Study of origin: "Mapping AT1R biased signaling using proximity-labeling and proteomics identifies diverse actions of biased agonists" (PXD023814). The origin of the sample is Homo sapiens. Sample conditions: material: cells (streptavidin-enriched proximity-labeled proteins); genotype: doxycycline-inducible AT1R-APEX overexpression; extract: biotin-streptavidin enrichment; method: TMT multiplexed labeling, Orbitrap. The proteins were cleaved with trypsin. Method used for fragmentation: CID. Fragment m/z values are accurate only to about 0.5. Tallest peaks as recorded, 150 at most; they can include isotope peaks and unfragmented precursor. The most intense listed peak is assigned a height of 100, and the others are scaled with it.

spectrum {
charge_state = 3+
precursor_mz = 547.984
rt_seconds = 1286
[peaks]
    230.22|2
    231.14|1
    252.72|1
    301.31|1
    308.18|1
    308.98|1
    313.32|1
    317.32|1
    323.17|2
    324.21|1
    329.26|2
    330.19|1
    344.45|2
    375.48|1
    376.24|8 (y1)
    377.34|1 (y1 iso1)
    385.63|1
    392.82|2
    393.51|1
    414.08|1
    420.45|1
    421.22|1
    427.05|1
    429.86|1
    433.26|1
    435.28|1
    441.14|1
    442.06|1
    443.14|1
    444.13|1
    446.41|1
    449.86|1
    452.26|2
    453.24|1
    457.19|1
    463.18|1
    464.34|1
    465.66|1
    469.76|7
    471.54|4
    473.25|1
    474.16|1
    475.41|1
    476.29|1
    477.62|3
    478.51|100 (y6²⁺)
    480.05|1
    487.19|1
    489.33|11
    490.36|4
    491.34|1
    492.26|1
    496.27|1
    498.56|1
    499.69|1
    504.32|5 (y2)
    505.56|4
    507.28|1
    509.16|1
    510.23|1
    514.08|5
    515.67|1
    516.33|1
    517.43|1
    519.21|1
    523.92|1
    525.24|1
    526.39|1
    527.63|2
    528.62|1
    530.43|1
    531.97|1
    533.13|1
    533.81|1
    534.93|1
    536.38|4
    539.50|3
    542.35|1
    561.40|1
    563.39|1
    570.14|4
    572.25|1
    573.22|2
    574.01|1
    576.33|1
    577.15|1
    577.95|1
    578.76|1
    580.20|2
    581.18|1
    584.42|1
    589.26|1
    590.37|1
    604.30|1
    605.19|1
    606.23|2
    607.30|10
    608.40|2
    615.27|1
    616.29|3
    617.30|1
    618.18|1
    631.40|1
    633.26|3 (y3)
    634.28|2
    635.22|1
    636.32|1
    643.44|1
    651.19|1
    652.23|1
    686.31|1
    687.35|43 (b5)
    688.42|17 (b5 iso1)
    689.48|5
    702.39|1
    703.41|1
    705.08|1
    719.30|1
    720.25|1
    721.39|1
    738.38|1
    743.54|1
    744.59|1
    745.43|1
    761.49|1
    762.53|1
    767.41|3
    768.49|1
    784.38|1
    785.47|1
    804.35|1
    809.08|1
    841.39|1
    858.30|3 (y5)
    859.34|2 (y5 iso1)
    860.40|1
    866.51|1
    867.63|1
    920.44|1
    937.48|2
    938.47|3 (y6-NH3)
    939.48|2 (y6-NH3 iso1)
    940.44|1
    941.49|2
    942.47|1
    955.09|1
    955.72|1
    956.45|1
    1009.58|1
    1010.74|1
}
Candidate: (tmt)-MLAAAPPQEQK(tmt)
Confidence: secure, 99%
Runners-up: none
Modified residues: a TMT 6/10/11-plex tag on the N-terminus and a TMT 6/10/11-plex tag on K11
Chemical formula: C67[13C]8H126N16[15N]2O20S
Intensity explained: 56%
Observed mass: 1640.930 Da
Specificity: one end was not made by the enzyme
Residues the ladder does not order: M1-A5, P7-Q8